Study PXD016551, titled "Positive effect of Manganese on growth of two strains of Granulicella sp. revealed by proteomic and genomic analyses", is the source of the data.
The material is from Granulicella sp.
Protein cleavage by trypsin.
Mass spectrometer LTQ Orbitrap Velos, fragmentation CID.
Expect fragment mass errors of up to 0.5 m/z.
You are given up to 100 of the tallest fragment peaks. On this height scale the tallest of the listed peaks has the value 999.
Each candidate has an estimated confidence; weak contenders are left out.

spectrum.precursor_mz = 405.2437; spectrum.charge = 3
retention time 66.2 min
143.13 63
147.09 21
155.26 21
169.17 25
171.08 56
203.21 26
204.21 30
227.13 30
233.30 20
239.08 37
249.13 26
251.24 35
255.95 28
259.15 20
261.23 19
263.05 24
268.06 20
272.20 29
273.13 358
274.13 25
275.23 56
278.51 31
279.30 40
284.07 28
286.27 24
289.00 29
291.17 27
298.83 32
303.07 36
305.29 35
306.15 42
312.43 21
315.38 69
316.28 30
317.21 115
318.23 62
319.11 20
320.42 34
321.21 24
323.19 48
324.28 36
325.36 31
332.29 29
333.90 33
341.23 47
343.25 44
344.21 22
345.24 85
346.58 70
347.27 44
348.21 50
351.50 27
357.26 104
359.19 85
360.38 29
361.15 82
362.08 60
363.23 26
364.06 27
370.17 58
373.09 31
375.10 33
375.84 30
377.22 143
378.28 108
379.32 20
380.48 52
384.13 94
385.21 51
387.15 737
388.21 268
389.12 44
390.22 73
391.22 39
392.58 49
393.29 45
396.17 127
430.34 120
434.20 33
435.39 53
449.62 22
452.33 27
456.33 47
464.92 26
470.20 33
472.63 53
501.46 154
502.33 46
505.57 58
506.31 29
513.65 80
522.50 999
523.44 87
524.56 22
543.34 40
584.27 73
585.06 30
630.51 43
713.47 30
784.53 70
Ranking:
1. GIDKAVEAIIGK | confident
PTMs: none
Theoretical neutral mass: 1212.7078 Da
Share of listed intensity explained: 31%
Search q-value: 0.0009
Protein match: Chaperonin GroEL (groEL, A0A7W8E5M3)
Protein positions: 118-129
Precursor neutral mass: 1212.709 Da
Residues the ladder does not order: G1-I2, K4-V6
What each peak is: 147.09 = y1+, 171.08 = b2+, 204.21 = y2+, 286.27 = b3+, 317.21 = y3+, 357.26 = b7++, 384.13 = b8-H2O++ or b8-NH3++, 396.17 = b4-H2O+, 430.34 = y4+, 501.46 = y5+, 502.33 = y5+ isotope, 522.50 = y10++, 584.27 = b6+, 630.51 = y6+, 713.47 = b7+, 784.53 = b8+